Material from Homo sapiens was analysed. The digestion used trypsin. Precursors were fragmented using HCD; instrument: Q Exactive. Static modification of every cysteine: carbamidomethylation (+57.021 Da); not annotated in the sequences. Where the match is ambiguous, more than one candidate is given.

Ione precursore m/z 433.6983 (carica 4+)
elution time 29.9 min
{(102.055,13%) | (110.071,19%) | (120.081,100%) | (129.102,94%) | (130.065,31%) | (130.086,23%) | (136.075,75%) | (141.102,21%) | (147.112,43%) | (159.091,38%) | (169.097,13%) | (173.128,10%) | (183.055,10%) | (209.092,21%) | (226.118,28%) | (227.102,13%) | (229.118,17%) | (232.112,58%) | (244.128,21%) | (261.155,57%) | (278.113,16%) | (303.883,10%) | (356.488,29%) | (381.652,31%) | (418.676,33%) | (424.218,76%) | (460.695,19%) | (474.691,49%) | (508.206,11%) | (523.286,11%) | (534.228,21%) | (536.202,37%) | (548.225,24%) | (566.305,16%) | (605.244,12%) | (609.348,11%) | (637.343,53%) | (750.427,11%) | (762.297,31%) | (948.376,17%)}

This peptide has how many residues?
Its length is 13 residues.

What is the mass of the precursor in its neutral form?
With 1.00728 as the proton mass, (m/z − 1.00728) × 4 = 1730.764 Da.

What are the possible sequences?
{"M(ox)NHHPEWFNVYNK": "99%"}

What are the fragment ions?
imm E 102.055
imm H 110.071
imm F 120.081
y1-H2O 129.102
y1-NH3 130.086
imm Y 136.075
y1 147.112
imm W 159.091
int PE-H2O 209.092
int PE 227.102
y2-NH3 244.128
y2 261.155
int YN 278.113
b6^2 381.652
y3 424.218
b7^2 474.691
a4 508.206
y4 523.286
b4 536.202
b8^2 548.225
b9^2 605.244
b6 762.297
b7 948.376

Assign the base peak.
The ion imm F gives the peak at m/z 120.081; it corresponds to the immonium ion of phenylalanine.

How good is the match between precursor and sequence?
The error is +1.0 ppm, given a calculated m/z of 433.6979.

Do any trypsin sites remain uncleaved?
None.

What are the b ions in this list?
b4, b6, b7, b8 and b9.